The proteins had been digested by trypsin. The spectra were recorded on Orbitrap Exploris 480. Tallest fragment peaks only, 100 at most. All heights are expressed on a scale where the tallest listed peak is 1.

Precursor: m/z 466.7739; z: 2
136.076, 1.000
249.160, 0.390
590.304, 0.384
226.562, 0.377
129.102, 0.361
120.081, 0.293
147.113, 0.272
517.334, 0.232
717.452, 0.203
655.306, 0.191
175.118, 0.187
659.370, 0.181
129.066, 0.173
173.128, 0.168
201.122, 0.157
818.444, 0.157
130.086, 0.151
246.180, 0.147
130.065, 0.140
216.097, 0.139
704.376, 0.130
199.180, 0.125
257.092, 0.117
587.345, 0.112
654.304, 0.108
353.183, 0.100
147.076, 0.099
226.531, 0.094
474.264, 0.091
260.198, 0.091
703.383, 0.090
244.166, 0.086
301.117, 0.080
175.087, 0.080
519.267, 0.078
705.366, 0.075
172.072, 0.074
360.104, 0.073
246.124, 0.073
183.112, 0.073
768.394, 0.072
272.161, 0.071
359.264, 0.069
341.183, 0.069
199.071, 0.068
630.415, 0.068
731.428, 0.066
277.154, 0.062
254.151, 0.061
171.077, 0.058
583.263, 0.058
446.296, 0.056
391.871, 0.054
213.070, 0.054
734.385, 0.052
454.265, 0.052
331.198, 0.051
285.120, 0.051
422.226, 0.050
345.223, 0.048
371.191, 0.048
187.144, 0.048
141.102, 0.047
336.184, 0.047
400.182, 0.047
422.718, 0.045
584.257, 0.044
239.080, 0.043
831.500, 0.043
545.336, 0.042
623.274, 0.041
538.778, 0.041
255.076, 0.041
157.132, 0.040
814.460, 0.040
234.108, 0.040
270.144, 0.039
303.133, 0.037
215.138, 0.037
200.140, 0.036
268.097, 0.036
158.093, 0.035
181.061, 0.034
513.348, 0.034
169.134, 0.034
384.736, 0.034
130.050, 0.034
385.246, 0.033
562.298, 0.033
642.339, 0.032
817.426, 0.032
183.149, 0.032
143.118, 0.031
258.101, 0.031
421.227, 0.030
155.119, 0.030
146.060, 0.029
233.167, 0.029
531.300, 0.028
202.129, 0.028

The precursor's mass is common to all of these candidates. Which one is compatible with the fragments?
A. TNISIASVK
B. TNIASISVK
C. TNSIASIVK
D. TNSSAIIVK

C = TNSIASIVK. Per candidate, the matched b and y ions number 6 for A, 6 for B, 10 for C and 8 for D.

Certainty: 0.99
Peak assignments: 147.11 = y1+, 246.18 = y2+, 359.26 = y3+, 446.30 = y4+, 517.33 = y5+, 630.42 = y6+, 717.45 = y7+, 831.50 = y8+, 216.10 = b2+, 303.13 = b3+, 129.10 = y1-H2O+, 130.09 = y1-NH3+, 215.14 = y4-NH3++, 814.46 = y8-NH3+, 199.07 = b2-NH3+, 285.12 = b3-H2O+